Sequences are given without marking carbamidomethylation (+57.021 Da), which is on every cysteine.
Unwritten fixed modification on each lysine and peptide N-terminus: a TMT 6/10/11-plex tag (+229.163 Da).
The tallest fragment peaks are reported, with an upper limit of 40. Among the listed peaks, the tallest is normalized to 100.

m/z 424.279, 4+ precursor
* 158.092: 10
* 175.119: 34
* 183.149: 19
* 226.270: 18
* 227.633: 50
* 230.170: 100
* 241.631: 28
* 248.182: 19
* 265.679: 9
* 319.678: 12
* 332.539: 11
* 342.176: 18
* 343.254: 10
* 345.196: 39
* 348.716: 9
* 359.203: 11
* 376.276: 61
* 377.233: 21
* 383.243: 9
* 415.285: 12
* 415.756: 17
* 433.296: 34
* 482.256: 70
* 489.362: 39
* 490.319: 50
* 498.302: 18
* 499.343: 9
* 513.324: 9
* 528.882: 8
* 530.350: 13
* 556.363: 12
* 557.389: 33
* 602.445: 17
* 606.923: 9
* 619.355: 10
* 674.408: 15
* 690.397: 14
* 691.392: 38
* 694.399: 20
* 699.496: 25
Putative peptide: N[Deamidated]HVGKPLLK
Probability: 99%
Competing matches: none
Monoisotopic mass: 1693.0859 Da | Share of listed intensity explained: 49% | Backbone bonds with an ion: 8 of 8 | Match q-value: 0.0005 | Observed mass: 1693.087 Da
Identified fragments:
| m/z | ion |
|---|---|
| 230.17 | intact tag |
| 241.63 | b2^2+ |
| 319.68 | b4^2+ |
| 332.54 | b5^3+ |
| 345.20 | b1 |
| 376.28 | y1 |
| 482.26 | b2 |
| 489.36 | y2 |
| 498.30 | b5^2+ |
| 528.88 | y5^2+ |
| 557.39 | y6^2+ |
| 602.45 | y3 |
| 606.92 | y7^2+ |
| 699.50 | y4 |

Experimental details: Sample organism: Homo sapiens. Recorded for this sample: strain: SaOS-2; material: osteosarcoma cells; tmt mix: MST4 overexpression and empty vector control, three replicates each. Protease for the digest: trypsin. MS2 spectra: HCD, acquired on Orbitrap Fusion.